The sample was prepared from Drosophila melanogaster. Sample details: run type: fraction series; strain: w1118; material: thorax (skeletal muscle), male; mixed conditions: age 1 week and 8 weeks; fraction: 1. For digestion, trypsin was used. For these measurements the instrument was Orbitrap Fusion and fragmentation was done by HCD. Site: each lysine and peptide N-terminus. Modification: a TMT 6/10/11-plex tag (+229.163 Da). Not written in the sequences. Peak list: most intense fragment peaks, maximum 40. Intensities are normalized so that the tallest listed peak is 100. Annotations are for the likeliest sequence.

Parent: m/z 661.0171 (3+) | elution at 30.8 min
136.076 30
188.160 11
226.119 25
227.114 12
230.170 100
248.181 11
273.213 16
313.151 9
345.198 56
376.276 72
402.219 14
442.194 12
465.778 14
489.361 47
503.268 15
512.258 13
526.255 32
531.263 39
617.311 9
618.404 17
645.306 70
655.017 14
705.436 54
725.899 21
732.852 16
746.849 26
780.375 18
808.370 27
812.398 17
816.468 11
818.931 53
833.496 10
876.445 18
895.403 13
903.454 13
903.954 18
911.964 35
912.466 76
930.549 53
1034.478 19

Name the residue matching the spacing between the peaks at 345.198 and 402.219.
The residue mass of glycine (G) is 57.021, which matches the gap of 57.021.

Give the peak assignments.
- y1+, 376.276
- y2+, 489.361
- y3+, 618.404
- y4+, 705.436
- y5+, 833.496
- y6+, 930.549
- y6++, 465.778
- y10++, 725.899
- y12++, 818.931
- b1+, 345.198
- b2+, 402.219
- b3+, 531.263
- b4+, 645.306
- b5+, 808.370
- b6+, 895.403
- b7++, 526.255
- b11++, 746.849
- y5-NH3+, 816.468
- b7-NH3+, 1034.478
- a3+, 503.268
- a4+, 617.311
- a5+, 780.375
- p-H2O+++, 655.017
- PQ internal, 226.119
- PQS internal, 313.151
- PQSE internal, 442.194
- imm Y, 136.076
- whole tag, 230.170

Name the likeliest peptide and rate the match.
DGENYSRPQSEIK
Confidence in the match: very high

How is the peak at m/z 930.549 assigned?
m/z: 930.549 | Ion: y6+ | Description: the last 6 residues (PQSEIK), charge 1+

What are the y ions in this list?
y1, y2, y3, y4, y5, y6, y10 and y12.

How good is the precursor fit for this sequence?
The theoretical m/z is 661.0179, which gives an error of -1.2 ppm.